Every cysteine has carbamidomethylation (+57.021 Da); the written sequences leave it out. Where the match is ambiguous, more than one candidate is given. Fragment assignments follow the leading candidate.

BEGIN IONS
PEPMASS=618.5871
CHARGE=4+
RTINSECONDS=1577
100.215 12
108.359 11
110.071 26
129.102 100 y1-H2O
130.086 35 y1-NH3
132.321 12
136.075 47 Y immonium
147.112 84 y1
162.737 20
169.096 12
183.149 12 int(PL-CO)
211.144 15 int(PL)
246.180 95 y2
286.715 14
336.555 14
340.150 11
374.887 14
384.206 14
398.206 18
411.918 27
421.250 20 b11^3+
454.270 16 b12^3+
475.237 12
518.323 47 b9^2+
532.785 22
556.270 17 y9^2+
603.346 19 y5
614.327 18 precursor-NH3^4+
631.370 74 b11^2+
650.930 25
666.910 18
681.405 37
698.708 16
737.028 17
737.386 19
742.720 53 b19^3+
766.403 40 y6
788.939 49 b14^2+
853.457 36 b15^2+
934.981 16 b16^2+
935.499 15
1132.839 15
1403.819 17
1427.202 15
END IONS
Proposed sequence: IRRSPSKPLPEVTDEYKNDVK
Est. probability: 90%
Next best: -
Modified residues: none; Calculated mass: 2470.3180 Da; Error: +0.5 ppm; Share of listed intensity explained: 64%; Protein match: Lupus La protein (SSB, P05455); Taxon: Homo sapiens; Observed mass: 2470.319 Da

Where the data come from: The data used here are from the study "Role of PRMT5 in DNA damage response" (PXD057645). Sample from Homo sapiens. Recorded for this sample: treatment: untreated. Protein cleavage by trypsin. Peptides were fragmented with HCD and the spectra were recorded on Orbitrap Exploris 240.